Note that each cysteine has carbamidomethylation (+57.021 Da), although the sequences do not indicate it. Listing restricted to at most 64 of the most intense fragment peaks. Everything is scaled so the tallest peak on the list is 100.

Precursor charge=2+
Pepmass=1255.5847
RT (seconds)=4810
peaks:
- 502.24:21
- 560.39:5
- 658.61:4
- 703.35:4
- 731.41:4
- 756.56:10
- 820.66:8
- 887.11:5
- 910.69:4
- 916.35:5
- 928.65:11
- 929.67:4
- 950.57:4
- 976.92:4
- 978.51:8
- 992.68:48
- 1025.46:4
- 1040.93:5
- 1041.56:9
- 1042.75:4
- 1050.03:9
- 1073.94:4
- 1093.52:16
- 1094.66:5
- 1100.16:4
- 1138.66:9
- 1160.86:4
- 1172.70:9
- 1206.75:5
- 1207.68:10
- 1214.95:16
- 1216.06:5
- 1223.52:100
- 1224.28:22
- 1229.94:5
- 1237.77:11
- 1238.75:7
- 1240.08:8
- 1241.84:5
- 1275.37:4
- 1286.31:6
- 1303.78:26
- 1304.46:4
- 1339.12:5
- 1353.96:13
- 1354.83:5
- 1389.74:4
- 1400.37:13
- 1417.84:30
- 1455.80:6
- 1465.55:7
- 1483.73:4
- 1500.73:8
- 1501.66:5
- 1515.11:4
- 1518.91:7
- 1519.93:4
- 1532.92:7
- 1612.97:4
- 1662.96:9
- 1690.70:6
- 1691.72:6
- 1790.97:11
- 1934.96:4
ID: AYLENEEEDNPTIGDM[+15.9949]IGDKLK
Match confidence: strong, 90%
Other candidates: none found
Molecular formula: C106H168N26O42S
Monoisotopic mass: 2509.1530 Da
Error: +0.7 ppm
Bonds covered: 9 of 21
From protein: Small ribosomal subunit protein bS1 (rpsA, Q99U14)
Location: 366-387
Organism: Staphylococcus aureus
Residues the ladder does not order: A1-Y2, L3-E6, T12-I13, G14-D15, M16-I17, G18-K22
Fragment ions: 560.39 y5 | 820.66 y7 | 992.68 y9 | 1206.75 y11 | 1303.78 y12 | 1417.84 y13 | 1532.92 y14 | 1790.97 y16 | 1138.66 y20^2+ | 978.51 b8 | 1093.52 b9 | 1207.68 b10 | 1690.70 b15 | 887.11 y16-H2O^2+ | 703.35 b6-NH3 | 1500.73 b13-H2O | 950.57 a8 | 1094.66 b9 iso1 | 1691.72 b15 iso1

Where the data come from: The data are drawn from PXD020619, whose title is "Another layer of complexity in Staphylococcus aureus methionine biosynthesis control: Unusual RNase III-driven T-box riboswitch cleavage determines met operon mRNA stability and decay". The sample material stems from Staphylococcus aureus subsp. aureus str. Newman. Experimental condition: strain: Newman; material: cells; medium: chemically defined medium without methionine; treatment: methionine addition after methionine deprivation; dose: 10 mM methionine; time: 60 min after methionine addition; method: Orbitrap Elite, label-free. Digestion enzyme: trypsin. Fragmented by CID. Fragments were measured at unit resolution, so match them within 0.5 m/z.